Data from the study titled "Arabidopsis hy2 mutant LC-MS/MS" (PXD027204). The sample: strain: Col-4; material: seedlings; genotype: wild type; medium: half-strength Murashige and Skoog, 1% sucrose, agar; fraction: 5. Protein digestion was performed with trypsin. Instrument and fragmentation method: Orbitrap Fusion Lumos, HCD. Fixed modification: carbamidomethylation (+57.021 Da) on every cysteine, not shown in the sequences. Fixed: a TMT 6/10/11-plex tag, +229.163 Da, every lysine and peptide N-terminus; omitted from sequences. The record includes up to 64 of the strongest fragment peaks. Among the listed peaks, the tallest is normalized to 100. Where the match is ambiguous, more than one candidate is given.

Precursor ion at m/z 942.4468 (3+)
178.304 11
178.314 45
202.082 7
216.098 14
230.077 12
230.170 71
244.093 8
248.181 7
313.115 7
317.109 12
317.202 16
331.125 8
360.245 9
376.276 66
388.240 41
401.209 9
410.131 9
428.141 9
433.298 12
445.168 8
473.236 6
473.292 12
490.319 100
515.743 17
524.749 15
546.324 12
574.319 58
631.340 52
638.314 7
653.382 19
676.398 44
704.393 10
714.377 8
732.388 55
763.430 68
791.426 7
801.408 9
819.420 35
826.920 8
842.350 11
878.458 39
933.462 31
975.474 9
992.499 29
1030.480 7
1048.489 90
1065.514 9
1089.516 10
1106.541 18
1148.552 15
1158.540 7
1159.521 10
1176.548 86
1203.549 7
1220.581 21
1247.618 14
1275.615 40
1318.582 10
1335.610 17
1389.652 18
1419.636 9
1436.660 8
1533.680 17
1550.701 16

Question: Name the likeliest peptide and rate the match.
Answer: SAWGTSNDQVNTDNNNDSWNK, 0.99

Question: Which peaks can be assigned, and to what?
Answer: y1 = 376.276, y2 = 490.319, y3 = 676.398, y4 = 763.430, y5 = 878.458, y6 = 992.499, y7 = 1106.541, y8 = 1220.581, y9 = 1335.610, y10 = 1436.660, y11 = 1550.701, b1 = 317.202, b2 = 388.240, b3 = 574.319, b4 = 631.340, b5 = 732.388, b6 = 819.420, b7 = 933.462, b8 = 1048.489, b9 = 1176.548, b10 = 1275.615, b11 = 1389.652, y2-NH3 = 473.292, y6-NH3 = 975.474, y7-NH3 = 1089.516, y8-NH3 = 1203.549, y9-NH3 = 1318.582, y10-NH3 = 1419.636, y11-NH3 = 1533.680, b5-H2O = 714.377, b6-H2O = 801.408, b8-H2O = 1030.480, b9-H2O = 1158.540, b9-NH3 = 1159.521, a2 = 360.245, a3 = 546.324, a5 = 704.393, a6 = 791.426, a9 = 1148.552, a10 = 1247.618, internal SN = 202.082, internal NT = 216.098, internal ND = 230.077, internal DQ = 244.093, internal NTD-H2O = 313.115, internal SND = 317.109, internal NTD = 331.125, internal SNDQ = 445.168, intact tag = 230.170